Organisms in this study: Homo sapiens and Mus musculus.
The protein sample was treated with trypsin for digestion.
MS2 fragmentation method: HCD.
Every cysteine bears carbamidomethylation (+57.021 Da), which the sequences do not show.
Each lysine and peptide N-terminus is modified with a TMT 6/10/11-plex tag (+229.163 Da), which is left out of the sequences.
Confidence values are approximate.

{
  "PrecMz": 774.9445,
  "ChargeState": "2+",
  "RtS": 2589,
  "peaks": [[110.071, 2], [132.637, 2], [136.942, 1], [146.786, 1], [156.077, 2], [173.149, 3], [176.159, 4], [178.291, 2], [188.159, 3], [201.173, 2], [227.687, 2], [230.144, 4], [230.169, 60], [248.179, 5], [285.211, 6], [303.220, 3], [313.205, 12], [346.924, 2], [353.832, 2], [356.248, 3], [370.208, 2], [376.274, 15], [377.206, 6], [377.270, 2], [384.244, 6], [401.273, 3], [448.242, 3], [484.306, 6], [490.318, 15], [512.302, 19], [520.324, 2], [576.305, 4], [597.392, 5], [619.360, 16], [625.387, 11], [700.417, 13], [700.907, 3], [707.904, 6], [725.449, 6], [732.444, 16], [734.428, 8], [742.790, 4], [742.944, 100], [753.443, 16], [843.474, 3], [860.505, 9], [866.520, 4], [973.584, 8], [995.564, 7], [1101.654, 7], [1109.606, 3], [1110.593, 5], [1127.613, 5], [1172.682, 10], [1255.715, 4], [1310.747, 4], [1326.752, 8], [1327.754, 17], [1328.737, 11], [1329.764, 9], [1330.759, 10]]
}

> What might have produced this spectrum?
M[Oxidation]AQLQLENK 99%

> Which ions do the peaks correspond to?
230.17,intact tag
370.21,int QLQ
376.27,y1
377.21,b1
384.24,b2-CH4SO
448.24,b2
490.32,y2
512.30,b3-CH4SO
576.31,b3
619.36,y3
625.39,b4-CH4SO
732.44,y4
742.94,prec-CH4SO++
753.44,b5-CH4SO
843.47,y5-NH3
860.51,y5
973.58,y6
995.56,b7-CH4SO
1101.65,y7
1109.61,b8-CH4SO
1172.68,y8

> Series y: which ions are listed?
y1, y2, y3, y4, y5, y6, y7 and y8.

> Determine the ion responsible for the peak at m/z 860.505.
m/z 860.505 is due to y5, that is, the last 5 residues (QLENK), charge 1+.

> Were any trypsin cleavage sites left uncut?
Count: 0.

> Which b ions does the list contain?
b1, b2 and b3.